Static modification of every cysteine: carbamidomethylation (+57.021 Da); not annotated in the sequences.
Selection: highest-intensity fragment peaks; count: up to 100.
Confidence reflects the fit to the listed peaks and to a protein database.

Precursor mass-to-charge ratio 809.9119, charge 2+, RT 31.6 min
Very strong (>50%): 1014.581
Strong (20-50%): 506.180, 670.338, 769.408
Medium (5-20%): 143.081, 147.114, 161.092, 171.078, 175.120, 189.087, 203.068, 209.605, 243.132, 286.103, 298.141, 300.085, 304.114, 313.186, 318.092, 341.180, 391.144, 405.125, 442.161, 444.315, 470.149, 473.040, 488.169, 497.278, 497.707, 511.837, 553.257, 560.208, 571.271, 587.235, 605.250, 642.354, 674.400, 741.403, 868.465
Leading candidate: TSDSDVPSGVTEVVVK (prob. 99%)
Modifications: none
Theoretical neutral mass: 1617.8097 Da
Precursor mass error: -0.3 ppm
Explained intensity: 64%
Bonds covered: 8 of 15
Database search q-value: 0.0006
Protein's organism: Homo sapiens
Precursor neutral mass: 1617.809 Da
Residues the ladder does not order: T1-S2, P7-V10, T11-E12
Assignments: y1 (147.114), a2 (161.092), b2-H2O (171.078), b2 (189.087), int. SD (203.068), b3-H2O (286.103), int. DSD-H2O (300.085), b3 (304.114), int. DSD (318.092), int. VPSG (341.180), b4 (391.144), int. SDSD (405.125), y4 (444.315), b5-H2O (488.169), b5 (506.180), int. PSGVTE (571.271), b6-H2O (587.235), b6 (605.250), y6 (674.400), y10 (1014.581)

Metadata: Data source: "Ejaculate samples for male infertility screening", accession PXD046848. The sample was prepared from Homo sapiens. Sample conditions: material: spermatozoa; clinical group: healthy normozoospermic fertile. The digesting enzyme was trypsin. The instrument in this experiment was Q Exactive HF.